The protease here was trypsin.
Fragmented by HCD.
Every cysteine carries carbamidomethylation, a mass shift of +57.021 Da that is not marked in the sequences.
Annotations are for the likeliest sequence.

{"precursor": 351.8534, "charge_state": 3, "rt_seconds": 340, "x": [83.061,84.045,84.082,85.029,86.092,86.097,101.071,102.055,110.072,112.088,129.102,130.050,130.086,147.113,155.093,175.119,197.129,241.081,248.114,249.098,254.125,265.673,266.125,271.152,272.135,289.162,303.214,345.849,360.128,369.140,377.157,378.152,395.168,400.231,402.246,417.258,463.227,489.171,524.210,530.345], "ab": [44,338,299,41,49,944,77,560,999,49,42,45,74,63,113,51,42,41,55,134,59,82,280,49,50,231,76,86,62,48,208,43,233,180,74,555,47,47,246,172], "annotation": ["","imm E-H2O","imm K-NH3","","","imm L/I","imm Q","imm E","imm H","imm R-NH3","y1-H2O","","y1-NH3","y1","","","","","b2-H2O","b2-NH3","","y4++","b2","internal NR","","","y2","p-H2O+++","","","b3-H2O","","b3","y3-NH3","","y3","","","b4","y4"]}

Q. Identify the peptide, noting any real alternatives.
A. HQEEINRK
Probability: 0.99
Runners-up: none

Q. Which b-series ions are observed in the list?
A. b2, b3 and b4.

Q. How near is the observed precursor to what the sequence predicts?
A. Calculation gives m/z 351.8527, hence an error of +2.0 ppm.

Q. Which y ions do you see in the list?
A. y1, y2, y3 and y4.

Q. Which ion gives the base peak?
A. What appears at m/z 110.072 is imm H, namely the immonium ion of histidine.